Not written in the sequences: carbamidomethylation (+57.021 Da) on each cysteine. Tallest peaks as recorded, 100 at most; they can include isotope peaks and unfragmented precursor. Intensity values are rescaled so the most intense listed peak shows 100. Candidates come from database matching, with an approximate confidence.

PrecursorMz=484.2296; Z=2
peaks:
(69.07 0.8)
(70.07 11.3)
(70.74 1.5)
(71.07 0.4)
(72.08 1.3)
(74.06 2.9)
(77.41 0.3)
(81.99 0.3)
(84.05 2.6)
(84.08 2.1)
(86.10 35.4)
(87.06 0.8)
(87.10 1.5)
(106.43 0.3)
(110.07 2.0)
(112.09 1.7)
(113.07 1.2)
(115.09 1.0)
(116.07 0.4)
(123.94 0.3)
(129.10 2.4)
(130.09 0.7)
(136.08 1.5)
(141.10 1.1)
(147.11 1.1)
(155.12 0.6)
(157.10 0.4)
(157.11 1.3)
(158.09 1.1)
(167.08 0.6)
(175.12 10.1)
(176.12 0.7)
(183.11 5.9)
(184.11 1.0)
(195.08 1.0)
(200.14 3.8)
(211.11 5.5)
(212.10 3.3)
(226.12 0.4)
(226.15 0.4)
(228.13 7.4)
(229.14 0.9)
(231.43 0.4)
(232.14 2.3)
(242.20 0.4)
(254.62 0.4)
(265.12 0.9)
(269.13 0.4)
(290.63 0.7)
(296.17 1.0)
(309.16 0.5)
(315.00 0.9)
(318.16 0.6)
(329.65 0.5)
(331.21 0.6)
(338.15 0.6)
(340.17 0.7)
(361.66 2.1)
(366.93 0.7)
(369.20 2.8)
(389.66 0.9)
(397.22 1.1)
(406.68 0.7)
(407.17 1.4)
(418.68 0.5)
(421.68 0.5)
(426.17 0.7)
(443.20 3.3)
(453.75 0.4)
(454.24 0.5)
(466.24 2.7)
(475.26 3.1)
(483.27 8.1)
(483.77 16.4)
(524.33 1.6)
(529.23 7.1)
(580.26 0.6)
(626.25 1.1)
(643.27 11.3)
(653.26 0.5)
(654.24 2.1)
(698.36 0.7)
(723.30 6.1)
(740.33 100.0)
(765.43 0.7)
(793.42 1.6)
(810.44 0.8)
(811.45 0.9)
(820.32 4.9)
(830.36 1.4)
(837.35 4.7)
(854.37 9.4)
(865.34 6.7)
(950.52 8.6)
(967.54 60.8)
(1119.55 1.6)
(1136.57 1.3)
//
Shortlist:
* INPNCHGR | 0.99
PTMs: only the fixed ones; Molecular formula: C38H62N16O12S; Monoisotopic mass: 966.4454 Da; Mass error: -0.8 ppm; Matched intensity: 57%; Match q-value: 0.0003; Observed mass: 966.445 Da; Order not fixed by the main ion series: none
Assigned peaks: {"70.07": "imm. P", "71.07": "imm. P isotope", "86.10": "imm. L/I", "87.06": "imm. N", "87.10": "imm. L/I isotope", "110.07": "imm. H", "112.09": "imm. R-NH3", "157.11": "y1-H2O", "158.09": "y1-NH3", "175.12": "y1", "176.12": "y1 isotope", "184.11": "int. NP-CO", "200.14": "a2", "211.11": "b2-NH3", "212.10": "int. NP", "228.13": "b2", "229.14": "b2 isotope", "232.14": "y2", "265.12": "y4++", "369.20": "y3", "529.23": "y4", "626.25": "y5-NH3", "643.27": "y5", "723.30": "y6-NH3", "740.33": "y6", "837.35": "y7-NH3", "854.37": "y7"}

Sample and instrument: Source species: Enterobacter cloacae. Sample details: strain: ATCC 23355; material: cell lysate; extract: streptavidin enrichment of click-labelled proteins. The protease here was trypsin. Acquisition was done on Q Exactive Plus. Where isotope peaks gave a fragment's charge, it was converted to its singly charged m/z.